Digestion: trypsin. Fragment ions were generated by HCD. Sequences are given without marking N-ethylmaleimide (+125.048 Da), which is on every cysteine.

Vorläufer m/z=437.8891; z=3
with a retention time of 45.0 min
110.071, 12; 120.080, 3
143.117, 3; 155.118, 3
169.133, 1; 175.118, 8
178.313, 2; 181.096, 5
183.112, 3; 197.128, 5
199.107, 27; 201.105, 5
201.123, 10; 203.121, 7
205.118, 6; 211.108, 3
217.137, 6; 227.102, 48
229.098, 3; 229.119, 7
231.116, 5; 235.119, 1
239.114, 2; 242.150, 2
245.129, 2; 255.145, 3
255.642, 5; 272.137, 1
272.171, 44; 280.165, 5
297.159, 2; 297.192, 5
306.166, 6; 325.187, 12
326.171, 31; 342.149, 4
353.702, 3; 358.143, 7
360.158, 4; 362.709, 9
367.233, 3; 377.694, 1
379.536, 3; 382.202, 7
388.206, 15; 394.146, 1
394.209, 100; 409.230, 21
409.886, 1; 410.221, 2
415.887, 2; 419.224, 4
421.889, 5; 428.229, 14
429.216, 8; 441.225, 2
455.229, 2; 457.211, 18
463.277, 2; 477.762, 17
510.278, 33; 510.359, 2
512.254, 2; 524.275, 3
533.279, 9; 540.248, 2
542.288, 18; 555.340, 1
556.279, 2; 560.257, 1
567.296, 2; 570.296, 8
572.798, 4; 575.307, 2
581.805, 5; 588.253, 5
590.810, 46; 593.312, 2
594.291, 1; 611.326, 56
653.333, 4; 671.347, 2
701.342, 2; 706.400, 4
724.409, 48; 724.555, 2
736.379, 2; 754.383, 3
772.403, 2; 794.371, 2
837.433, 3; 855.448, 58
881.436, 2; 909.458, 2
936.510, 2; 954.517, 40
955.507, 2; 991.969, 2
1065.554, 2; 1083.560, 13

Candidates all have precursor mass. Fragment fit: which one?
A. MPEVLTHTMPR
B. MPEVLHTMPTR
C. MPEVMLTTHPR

C, peptide MPEVMLTTHPR. How many b and y ions does each candidate match? 16 for A, 12 for B and 22 for C.

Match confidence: high
Fragment matches: 110.071: H immonium, 175.118: y1, 199.107: internal PE-CO, 201.105: a2, 201.123: internal EV-CO, 203.121: internal VM-CO, 205.118: y3++, 211.108: internal EV-H2O, 227.102: internal PE, 229.098: b2, 229.119: internal EV, 231.116: internal VM, 235.119: internal HP, 239.114: internal TH, 255.145: y2-NH3, 255.642: y4++, 272.171: y2, 297.159: y5-H2O++, 306.166: y5++, 326.171: internal PEV, 342.149: internal EVM-H2O, 353.702: y6-H2O++, 358.143: b3, 360.158: internal EVM, 362.709: y6++, 394.209: y10+++, 409.230: y3, 419.224: y7-H2O++, 428.229: y7++, 429.216: a4, 457.211: b4, 477.762: y8++, 510.278: y4, 533.279: y9-H2O++, 542.288: y9++, 560.257: a5, 570.296: internal PEVML, 581.805: y10-H2O++, 588.253: b5, 590.810: y10++, 593.312: y5-H2O, 611.326: y5, 671.347: internal PEVMLT, 701.342: b6, 706.400: y6-H2O, 724.409: y6, 837.433: y7-H2O, 855.448: y7, 936.510: y8-H2O, 954.517: y8, 1065.554: y9-H2O, 1083.560: y9